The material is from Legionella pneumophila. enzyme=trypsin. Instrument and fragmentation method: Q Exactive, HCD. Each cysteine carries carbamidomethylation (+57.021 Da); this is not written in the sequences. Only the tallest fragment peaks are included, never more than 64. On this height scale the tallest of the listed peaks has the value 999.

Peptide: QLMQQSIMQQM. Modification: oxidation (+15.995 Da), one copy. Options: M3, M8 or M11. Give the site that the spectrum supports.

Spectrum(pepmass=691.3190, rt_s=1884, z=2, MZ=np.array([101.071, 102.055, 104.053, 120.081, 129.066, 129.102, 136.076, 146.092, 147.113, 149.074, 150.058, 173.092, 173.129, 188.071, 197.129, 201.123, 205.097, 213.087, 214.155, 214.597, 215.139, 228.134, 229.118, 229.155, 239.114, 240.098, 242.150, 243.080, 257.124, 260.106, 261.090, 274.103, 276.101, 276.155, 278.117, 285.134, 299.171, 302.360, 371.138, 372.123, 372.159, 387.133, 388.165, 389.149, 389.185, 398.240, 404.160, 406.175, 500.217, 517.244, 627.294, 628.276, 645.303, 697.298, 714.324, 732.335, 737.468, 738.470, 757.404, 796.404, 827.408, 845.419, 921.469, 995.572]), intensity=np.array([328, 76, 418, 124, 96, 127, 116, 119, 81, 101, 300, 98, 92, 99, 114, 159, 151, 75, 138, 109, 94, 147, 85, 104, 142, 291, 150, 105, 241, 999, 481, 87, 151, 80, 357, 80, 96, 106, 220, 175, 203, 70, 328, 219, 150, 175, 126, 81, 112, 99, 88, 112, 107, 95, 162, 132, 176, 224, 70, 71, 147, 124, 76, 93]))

Agreement with b3 at 389.185, b6 at 732.335 and b7 at 845.419 is found for M3 but not for M8. The evidence from y1 at 150.058, y2 at 278.117 and b3 at 389.185 fits M3 and not M11. site: M3 | peptide: QLM[+15.9949]QQSIMQQM.

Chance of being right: 0.99
Identified fragments: {"y2-H2O": 260.106, "y2-NH3": 261.090, "Imm-M": 104.053, "y2": 278.117, "a1": 101.071, "y3-H2O": 388.165, "y1": 150.058, "y3-NH3": 389.149, "b3-NH3": 372.159, "b6-H2O": 714.324, "b3": 389.185, "b2": 242.150, "b7-H2O": 827.408, "a2": 214.155, "b6": 732.335, "int M[+15.9949]QQ": 404.160, "b7": 845.419, "b4-NH3": 500.217, "b5-NH3": 628.276, "b5": 645.303, "b4": 517.244, "b5-H2O": 627.294, "y3": 406.175}